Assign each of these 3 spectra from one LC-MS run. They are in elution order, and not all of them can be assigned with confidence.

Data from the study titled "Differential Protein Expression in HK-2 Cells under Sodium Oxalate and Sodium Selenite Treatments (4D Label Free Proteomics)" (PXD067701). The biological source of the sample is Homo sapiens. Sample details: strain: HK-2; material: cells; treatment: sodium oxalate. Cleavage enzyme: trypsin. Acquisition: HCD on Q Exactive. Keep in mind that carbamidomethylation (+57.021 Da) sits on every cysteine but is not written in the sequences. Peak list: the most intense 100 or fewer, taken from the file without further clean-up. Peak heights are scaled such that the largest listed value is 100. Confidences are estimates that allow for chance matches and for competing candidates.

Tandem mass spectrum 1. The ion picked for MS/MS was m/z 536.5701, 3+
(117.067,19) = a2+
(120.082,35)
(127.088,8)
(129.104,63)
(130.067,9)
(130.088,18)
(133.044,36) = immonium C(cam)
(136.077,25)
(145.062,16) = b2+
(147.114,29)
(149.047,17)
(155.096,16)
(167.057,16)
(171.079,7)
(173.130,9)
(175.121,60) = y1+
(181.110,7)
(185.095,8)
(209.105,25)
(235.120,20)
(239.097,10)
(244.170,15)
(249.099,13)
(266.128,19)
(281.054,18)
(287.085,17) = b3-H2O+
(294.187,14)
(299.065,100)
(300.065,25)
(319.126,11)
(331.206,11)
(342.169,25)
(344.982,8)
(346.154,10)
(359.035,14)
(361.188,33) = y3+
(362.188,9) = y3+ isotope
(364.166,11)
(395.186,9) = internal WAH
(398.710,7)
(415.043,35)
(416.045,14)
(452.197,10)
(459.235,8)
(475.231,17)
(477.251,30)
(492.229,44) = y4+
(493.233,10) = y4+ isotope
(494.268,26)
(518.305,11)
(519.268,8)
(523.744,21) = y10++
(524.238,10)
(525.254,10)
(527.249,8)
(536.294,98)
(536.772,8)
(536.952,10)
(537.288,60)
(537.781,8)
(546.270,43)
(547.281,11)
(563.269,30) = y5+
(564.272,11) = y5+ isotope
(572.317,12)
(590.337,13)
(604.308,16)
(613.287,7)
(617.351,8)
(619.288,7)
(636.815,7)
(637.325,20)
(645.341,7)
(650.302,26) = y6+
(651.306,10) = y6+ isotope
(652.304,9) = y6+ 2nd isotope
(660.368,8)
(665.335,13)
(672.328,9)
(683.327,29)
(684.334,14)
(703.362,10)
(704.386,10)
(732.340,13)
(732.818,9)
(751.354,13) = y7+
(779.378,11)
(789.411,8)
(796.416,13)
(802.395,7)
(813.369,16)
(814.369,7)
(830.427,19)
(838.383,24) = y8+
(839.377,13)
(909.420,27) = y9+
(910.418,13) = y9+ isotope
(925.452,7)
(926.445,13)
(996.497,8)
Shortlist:
1. GSCWAHASTSAMADR (confidence 0.99)
Theoretical neutral mass: 1606.6617 Da | Explained intensity: 24% | Bond coverage: 10 of 14 | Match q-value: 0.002 | Measured neutral mass: 1606.688 Da | Peptide ends: one end was not made by the enzyme | Order not shown by the fragments: G1-S2, C3-A5, A13-D14

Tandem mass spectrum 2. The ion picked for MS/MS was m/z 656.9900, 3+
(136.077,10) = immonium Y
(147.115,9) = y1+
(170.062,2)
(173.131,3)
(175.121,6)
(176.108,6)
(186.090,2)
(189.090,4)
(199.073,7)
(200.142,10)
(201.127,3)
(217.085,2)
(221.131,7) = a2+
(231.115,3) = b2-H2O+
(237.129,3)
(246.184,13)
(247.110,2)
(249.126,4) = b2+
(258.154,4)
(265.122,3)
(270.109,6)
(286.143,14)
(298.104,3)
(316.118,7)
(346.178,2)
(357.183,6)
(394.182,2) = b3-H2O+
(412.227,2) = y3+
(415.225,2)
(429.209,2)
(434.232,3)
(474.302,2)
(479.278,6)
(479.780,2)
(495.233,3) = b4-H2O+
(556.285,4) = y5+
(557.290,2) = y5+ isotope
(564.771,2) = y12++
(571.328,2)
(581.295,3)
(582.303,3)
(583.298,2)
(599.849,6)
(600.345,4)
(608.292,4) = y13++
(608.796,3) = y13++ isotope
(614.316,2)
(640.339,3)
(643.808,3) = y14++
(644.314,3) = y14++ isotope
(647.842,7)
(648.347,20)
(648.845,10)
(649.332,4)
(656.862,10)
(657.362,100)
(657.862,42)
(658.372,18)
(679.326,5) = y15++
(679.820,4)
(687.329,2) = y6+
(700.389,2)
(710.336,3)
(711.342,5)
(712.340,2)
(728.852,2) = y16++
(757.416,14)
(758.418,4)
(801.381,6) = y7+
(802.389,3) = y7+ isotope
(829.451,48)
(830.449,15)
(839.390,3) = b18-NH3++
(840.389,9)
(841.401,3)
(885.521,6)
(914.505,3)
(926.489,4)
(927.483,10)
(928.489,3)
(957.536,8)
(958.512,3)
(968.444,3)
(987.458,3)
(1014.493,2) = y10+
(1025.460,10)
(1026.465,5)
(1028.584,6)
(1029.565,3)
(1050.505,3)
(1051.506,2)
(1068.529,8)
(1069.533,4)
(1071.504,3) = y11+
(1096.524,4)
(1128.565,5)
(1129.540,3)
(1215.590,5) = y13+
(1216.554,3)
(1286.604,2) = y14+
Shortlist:
1. FTYTVAASGGGGVNMGSHQK (confidence 0.99)
Theoretical neutral mass: 1967.9160 Da | Explained intensity: 15% | Bond coverage: 13 of 19 | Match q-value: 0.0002 | Measured neutral mass: 1967.948 Da | Peptide ends: one end was not made by the enzyme | Order not shown by the fragments: F1-T2, Y3-T4, G11-V13, G16-S17, H18-Q19

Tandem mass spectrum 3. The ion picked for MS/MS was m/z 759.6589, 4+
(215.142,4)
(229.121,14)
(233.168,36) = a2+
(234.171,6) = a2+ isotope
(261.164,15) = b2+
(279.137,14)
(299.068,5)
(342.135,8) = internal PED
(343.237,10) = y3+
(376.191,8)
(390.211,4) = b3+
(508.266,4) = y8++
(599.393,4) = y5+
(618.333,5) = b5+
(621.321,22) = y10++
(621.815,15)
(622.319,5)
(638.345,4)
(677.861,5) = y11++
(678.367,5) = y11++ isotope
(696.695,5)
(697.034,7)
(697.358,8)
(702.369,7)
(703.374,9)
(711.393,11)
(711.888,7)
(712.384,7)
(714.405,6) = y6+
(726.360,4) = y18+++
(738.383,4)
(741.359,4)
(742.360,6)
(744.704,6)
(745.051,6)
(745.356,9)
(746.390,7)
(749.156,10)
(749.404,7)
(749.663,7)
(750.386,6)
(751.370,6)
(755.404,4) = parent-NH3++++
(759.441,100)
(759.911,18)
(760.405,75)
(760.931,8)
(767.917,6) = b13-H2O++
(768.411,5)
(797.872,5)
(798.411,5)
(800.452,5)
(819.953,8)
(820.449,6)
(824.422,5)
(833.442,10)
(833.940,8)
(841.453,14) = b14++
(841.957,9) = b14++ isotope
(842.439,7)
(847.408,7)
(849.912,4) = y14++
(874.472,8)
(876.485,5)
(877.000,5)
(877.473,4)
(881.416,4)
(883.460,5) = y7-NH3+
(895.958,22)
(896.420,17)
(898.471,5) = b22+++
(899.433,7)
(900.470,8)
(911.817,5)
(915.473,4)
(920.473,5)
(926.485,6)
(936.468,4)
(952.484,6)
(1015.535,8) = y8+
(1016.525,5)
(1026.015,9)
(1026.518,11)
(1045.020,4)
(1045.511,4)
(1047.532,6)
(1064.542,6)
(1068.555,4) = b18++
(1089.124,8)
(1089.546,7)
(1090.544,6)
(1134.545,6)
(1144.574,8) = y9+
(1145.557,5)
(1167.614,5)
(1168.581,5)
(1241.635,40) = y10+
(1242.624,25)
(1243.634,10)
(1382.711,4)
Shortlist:
1. FLEGK[+43.0058]IKPHLMSQELPEDWDKQPVK (confidence 0.80)
2. FLEGKIK[+43.0058]PHLMSQELPEDWDKQPVK (confidence 0.05)
The site of the modification is ambiguous.
Measured neutral mass: 3034.606 Da